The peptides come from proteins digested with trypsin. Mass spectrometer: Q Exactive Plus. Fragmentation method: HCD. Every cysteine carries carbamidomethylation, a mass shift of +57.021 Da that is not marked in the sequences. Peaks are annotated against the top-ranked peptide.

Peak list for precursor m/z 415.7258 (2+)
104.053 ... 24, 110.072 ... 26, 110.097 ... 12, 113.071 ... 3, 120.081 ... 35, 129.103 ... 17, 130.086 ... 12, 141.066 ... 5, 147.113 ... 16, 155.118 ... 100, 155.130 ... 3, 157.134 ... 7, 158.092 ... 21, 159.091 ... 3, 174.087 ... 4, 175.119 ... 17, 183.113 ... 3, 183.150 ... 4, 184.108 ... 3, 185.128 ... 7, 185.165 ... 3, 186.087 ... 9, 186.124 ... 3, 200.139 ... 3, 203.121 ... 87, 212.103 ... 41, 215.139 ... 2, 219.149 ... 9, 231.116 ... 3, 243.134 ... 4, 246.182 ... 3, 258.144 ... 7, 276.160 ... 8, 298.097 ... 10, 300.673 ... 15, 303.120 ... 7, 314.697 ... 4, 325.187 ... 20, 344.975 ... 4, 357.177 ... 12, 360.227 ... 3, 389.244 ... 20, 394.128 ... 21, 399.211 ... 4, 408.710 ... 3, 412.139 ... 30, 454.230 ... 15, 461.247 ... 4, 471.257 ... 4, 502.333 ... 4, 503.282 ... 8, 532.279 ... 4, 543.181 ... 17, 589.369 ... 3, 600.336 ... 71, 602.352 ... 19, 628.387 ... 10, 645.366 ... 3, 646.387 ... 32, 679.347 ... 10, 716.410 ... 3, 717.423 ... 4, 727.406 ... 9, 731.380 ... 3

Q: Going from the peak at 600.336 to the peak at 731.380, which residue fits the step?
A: The gap equals 131.044 and corresponds to methionine (M), which has a residue mass of 131.040.

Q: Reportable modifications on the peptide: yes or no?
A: No, nothing to report.

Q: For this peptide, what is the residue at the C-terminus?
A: Lysine, K.

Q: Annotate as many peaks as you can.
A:
104.053,immonium M
129.103,y1-H2O
130.086,y1-NH3
147.113,y1
203.121,a2
231.116,b2
258.144,y2-H2O
276.160,y2
300.673,y5++
325.187,internal-PNI
357.177,internal-NIE
389.244,y3
454.230,internal-PNIE
503.282,y4
600.336,y5
731.380,y6

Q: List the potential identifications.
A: VMPNIEK
Match confidence: near certain

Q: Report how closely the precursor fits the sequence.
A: The theoretical m/z is 415.7257, which gives an error of +0.3 ppm.

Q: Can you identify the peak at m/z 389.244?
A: m/z: 389.244 | Ion: y3 | Description: the last 3 residues (IEK), charge 1+

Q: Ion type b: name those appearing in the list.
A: b2.

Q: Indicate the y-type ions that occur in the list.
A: y1, y2, y3, y4, y5 and y6.